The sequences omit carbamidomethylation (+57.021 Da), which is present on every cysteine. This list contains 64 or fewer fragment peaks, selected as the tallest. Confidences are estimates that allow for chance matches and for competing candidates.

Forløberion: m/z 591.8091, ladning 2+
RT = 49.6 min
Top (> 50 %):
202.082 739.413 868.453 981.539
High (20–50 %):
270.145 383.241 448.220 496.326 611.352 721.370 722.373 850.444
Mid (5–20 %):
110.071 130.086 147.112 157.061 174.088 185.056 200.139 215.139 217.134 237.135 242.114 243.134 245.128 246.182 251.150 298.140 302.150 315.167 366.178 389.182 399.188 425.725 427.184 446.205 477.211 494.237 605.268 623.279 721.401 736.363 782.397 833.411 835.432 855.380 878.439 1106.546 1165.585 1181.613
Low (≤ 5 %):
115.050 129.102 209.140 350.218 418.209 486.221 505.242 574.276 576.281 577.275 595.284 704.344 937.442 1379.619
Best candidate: SNLEQDLHVK
Certainty: 99%
Could also be: n/a
PTMs: none
Elemental formula: C50H83N15O18
Calculated monoisotopic mass: 1181.6041 Da
Intensity explained: 62%
Bond coverage: 8 of 9
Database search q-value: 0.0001
Order not fixed by the main ion series: S1-N2
Peak annotations: 110.071 is imm(H) | 129.102 is y1-H2O+ | 130.086 is y1-NH3+ | 147.112 is y1+ | 174.088 is a2+ | 185.056 is b2-NH3+ | 202.082 is b2+ | 209.140 is int(HV-CO) | 215.139 is int(LE-CO) | 237.135 is int(HV) | 243.134 is int(LE) | 246.182 is y2+ | 251.150 is int(LH) | 298.140 is b3-NH3+ | 315.167 is b3+ | 350.218 is int(LHV) | 366.178 is int(DLH) | 383.241 is y3+ | 425.725 is y7-H2O++ | 427.184 is b4-NH3+ | 486.221 is int(LEQD) | 494.237 is int(QDLH) | 496.326 is y4+ | 611.352 is y5+ | 721.401 is y6-H2O+ | 739.413 is y6+ | 850.444 is y7-H2O+ | 868.453 is y7+ | 937.442 is b8+ | 981.539 is y8+

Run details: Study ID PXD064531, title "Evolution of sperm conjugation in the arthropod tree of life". Sample conditions: organism: Cuerna striata; material: spermatostyles (pooled from several males); extract: SDS-PAGE gel slice, in-gel tryptic digest; fraction: gel slice 3. Protease for the digest: trypsin. Acquisition was done on Orbitrap Fusion Lumos.